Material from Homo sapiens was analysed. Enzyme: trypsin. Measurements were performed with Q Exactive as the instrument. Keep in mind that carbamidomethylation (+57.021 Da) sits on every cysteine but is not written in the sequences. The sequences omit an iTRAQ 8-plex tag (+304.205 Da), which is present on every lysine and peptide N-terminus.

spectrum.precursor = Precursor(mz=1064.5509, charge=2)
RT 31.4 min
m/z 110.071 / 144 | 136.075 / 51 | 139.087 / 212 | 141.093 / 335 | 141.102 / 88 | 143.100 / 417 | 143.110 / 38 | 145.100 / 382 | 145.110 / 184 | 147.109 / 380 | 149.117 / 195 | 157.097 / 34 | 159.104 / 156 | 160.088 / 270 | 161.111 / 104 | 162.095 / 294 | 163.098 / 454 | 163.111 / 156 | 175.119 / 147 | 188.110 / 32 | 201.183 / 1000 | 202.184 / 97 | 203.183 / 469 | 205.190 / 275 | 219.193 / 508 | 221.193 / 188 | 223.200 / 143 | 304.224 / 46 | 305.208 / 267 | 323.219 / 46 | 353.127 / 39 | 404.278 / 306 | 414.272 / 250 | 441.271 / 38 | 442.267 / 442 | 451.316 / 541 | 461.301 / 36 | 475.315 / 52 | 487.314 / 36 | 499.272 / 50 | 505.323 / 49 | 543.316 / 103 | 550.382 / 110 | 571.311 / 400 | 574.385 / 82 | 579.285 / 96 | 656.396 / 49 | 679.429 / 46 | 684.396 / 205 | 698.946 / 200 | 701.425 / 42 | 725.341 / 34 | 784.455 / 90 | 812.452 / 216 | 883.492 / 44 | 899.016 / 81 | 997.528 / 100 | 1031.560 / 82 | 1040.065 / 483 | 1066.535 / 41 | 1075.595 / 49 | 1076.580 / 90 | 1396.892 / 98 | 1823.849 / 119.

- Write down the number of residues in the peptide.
  A total of 12 residues.

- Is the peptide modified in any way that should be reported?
  None.

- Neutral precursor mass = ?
  2127.087 Da, which is the difference m/z − 1.00728 multiplied by 2.

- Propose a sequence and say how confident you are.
  HELQANCYEEVK
Confidence: almost certain

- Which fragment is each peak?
  110.071 is immonium H; 136.075 is immonium Y; 414.272 is a1; 442.267 is b1; 451.316 is y1; 499.272 is b6++; 543.316 is a2; 550.382 is y2; 571.311 is b2; 579.285 is b7++; 656.396 is a3; 679.429 is y3; 684.396 is b3; 725.341 is b9++; 784.455 is a4; 812.452 is b4; 883.492 is b5; 997.528 is b6

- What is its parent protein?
  Cofilin-1 (CFL1, P23528), residues 133 to 144.

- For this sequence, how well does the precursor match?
  Since the calculated m/z is 1064.5513, the error works out to -0.4 ppm.